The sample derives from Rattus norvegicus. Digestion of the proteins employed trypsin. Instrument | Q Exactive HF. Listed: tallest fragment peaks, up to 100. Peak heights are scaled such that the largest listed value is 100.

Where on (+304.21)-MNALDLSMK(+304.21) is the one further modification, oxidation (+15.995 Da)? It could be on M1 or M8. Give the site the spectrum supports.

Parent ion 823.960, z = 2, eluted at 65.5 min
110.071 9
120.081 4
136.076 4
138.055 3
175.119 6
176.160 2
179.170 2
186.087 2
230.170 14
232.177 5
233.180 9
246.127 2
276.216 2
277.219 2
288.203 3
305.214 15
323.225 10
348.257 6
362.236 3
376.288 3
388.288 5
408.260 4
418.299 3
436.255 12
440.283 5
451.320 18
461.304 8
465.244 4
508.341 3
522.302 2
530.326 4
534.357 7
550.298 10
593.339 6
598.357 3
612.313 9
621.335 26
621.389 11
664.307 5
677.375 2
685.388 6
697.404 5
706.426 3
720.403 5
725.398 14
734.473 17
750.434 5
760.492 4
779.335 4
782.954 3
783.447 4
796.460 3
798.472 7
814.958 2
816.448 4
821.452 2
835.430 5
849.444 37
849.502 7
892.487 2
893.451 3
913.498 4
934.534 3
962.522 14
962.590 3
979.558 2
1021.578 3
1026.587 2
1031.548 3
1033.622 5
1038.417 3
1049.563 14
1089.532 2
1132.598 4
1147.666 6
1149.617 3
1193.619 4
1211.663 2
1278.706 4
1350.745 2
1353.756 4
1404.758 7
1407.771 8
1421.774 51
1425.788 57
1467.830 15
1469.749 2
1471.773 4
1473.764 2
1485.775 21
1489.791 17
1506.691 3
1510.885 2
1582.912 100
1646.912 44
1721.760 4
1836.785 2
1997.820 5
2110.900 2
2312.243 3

Site = M8; peptide = (+304.21)-MNALDLSM(+15.99)K(+304.21). Modification at M8 explains b3 at 621.335, b5 at 849.444 and b7 at 1049.563; modification at M1 does not.

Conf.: firm
Labelled peaks: [(305.214, "whole tag"), (408.260, "a1"), (436.255, "b1"), (451.320, "y1"), (522.302, "a2"), (534.357, "y2-CH4SO"), (550.298, "b2"), (593.339, "a3"), (598.357, "y2"), (621.335, "b3"), (621.389, "y3-CH4SO"), (685.388, "y3"), (734.473, "y4-CH4SO"), (798.472, "y4"), (814.958, "parent-H2O^2"), (821.452, "a5"), (849.444, "b5"), (849.502, "y5-CH4SO"), (913.498, "y5"), (934.534, "a6"), (962.522, "b6"), (962.590, "y6-CH4SO"), (1026.587, "y6"), (1031.548, "b7-H2O"), (1033.622, "y7-CH4SO"), (1049.563, "b7"), (1132.598, "b8-CH4SO"), (1147.666, "y8-CH4SO"), (1211.663, "y8"), (1646.912, "parent")]